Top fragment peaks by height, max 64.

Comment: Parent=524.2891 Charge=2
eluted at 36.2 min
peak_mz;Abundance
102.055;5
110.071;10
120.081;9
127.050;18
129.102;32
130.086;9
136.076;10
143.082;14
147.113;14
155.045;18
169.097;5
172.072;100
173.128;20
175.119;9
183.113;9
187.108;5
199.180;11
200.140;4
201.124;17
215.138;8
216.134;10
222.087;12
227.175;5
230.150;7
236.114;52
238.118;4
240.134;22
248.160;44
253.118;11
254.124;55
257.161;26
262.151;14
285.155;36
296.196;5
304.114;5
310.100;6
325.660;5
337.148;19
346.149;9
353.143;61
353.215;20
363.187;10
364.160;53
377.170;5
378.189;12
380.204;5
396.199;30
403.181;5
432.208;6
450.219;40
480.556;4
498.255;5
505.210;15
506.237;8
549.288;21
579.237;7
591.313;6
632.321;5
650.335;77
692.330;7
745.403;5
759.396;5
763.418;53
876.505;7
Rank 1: GNIITVSDTK (confident, 99%)
Molecular formula: C44H78N12O17
Precursor error: +2.7 ppm
Matched intensity: 52%
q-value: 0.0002
Neutral mass: 1046.564 Da
Order not fixed by the main ion series: G1-N2
Ion assignments: 129.102 y1-H2O; 130.086 y1-NH3; 147.113 y1; 155.045 b2-NH3; 169.097 int VS-H2O; 172.072 b2; 173.128 int TV-CO; 183.113 int TV-H2O; 187.108 int VS; 199.180 int II-CO; 201.124 int TV; 215.138 int IT; 227.175 int II; 230.150 y2-H2O; 248.160 y2; 257.161 a3; 285.155 b3; 304.114 int SDT; 363.187 y3; 403.181 int TVSD; 432.208 y4-H2O; 450.219 y4; 549.288 y5; 632.321 y6-H2O; 650.335 y6; 745.403 y7-H2O; 763.418 y7; 876.505 y8

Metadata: The sample was prepared from Drosophila melanogaster. The peptides come from proteins digested with trypsin. Data were collected with HCD fragmentation on Q Exactive.